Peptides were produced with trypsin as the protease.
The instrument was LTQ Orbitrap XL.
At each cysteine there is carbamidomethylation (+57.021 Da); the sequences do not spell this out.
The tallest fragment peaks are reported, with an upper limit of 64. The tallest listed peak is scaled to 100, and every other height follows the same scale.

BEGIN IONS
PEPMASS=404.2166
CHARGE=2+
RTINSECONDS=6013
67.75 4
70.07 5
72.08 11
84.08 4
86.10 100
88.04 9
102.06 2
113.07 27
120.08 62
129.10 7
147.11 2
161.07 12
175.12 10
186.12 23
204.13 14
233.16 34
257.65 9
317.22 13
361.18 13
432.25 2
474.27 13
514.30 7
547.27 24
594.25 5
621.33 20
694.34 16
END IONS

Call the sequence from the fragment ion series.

The precursor, m/z 404.2166 with charge state 2+, has neutral mass 806.419 Da.

The y series is read from the C-terminus and starts from water plus a proton (19.018):
y1 147.11: +128.09 = K
y2 204.13: +57.02 = G
y3 317.22: +113.09 = L/I
y4 432.25: +115.03 = D
y5 547.27: +115.02 = D
y6 694.34: +147.07 = F
The whole peptide (MH+) lies 113.09 above the last y ion, matching L/I

The assignment is LFDDLGK, and calculation gives its mass as 806.417 Da. Caveat: nothing in these steps tells L from I.

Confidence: 0.95
Annotation:
147.11: y1
204.13: y2
317.22: y3
432.25: y4
547.27: y5
694.34: y6
129.10: y1-H2O
186.12: y2-H2O
233.16: a2
84.08: imm(K-NH3)
86.10: imm(L/I)
88.04: imm(D)
120.08: imm(F)